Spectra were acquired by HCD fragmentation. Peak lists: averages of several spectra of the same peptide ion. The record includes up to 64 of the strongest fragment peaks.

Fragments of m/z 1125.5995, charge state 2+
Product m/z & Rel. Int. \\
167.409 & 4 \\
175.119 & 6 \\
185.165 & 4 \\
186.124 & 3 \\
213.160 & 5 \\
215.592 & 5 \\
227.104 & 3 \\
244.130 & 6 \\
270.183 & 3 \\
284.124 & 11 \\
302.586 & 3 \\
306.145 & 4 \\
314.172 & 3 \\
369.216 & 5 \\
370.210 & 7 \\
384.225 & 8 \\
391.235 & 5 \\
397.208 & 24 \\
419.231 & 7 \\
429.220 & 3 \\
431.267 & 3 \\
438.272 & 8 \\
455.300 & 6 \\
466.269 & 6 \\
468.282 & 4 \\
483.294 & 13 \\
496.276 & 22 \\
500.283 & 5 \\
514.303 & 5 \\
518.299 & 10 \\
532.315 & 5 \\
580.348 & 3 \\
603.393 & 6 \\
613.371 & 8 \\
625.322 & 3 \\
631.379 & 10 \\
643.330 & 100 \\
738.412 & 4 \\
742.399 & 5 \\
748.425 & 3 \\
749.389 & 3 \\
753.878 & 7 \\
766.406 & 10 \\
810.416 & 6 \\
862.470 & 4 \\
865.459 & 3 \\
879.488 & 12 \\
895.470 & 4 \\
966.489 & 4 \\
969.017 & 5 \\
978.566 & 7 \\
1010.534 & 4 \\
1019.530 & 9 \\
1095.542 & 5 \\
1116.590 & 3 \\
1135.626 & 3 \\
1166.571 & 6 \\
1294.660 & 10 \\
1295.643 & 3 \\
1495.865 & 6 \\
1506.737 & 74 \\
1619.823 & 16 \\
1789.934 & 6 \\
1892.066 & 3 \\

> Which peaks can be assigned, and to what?
y1 175.119
y8 966.489
y9 1095.542
y10 1166.571
y11 1294.660
y13 1506.737
y13^2+ 753.878
y14 1619.823
y14^2+ 810.416
y16 1789.934
y16^2+ 895.470
y17^2+ 969.017
y18^2+ 1019.530
b2 213.160
b5 518.299
b6 631.379
y18-18^2+ 1010.534
b5-18 500.283
b6-18 613.371
a2 185.165
a6 603.393
parent-18^2+ 1116.590
internal TFG 306.145
internal TFGI 419.231
internal FGII 431.267
y11 13C 1295.643

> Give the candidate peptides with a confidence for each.
LVTFGIIPDKAETGYGYIHR
Chance of being right: 0.99

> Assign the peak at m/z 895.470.
The peak at m/z 895.470 is the ion y16^2+, which here means the last 16 residues (GIIPDKAETGYGYIHR), charge 2+.

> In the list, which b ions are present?
b2, b5 and b6.

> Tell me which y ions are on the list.
y1, y8, y9, y10, y11, y13, y14, y16, y17 and y18.